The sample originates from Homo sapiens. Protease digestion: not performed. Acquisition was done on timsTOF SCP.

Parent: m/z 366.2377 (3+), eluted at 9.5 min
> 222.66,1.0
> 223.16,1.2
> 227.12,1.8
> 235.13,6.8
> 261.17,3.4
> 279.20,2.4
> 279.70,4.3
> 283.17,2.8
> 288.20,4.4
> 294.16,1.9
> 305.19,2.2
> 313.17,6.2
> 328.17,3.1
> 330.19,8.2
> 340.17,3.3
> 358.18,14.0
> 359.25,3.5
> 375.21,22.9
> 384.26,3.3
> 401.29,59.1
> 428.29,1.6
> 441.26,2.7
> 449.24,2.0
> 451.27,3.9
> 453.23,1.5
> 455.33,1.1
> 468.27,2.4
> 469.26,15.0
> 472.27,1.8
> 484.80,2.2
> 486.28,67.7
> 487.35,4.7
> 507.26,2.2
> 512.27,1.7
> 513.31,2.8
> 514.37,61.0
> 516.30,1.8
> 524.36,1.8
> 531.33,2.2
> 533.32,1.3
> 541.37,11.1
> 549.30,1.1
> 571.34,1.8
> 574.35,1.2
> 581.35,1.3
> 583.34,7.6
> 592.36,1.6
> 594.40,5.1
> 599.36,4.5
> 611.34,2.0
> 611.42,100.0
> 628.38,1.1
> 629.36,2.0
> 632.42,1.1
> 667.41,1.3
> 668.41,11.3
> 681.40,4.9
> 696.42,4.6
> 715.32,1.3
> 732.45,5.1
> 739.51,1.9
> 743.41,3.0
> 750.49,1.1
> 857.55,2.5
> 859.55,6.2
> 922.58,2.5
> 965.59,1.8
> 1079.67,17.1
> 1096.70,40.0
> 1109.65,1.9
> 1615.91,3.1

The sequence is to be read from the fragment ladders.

For the precursor at m/z 366.2377 in charge state 3+, the neutral mass is 1095.691 Da.

Take water plus a proton (19.018) as the start and read the y series from the C-terminus:
y2 288.20: +269.18 = possibly L/I + R
y3 401.29: +113.09 = L/I
y4 514.37: +113.08 = L/I
y5 611.42: +97.05 = P
y6 739.51: +128.09 = K
From the final y ion to the whole peptide (MH+): 357.19 = a stretch of undetermined residues

From the N-terminus, the b series, with one proton (1.007) as its origin:
b 358.18: +357.17 = a stretch of undetermined residues
b 486.28: +128.10 = K
b 583.34: +97.06 = P
b 696.42: +113.08 = L/I
b 922.58: +226.16 = perhaps L/I + L/I
Delta (MH+ - H2O - last b): 156.11 = R

Joining the ladders at b 922.58 and y 288.20: 113.07 = L/I

Combined: [357.17]KPLLLR. These steps give only the mass of each gap. Leu and Ile weigh the same, so both are written L.

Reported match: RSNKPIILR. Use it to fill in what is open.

357.17: RSN, 357.176 by calculation
Peptide mass: 1095.688 Da (calculated).

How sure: confident
Peak annotations: 611.42 = y5+; 486.28 = b4+; 514.37 = y4+; 401.29 = y3+; 1096.70 = parent+; 469.26 = b4-NH3+; 358.18 = b3+; 330.19 = a3+; 583.34 = b5+; 235.13 = b4-NH3++; 594.40 = y5-NH3+; 696.42 = b6+; 288.20 = y2+; 384.26 = y3-NH3+; 340.17 = b3-H2O+; 283.17 = b5-H2O++; 922.58 = b8+; 468.27 = b4-H2O+; 739.51 = y6+; 227.12 = b2-NH3+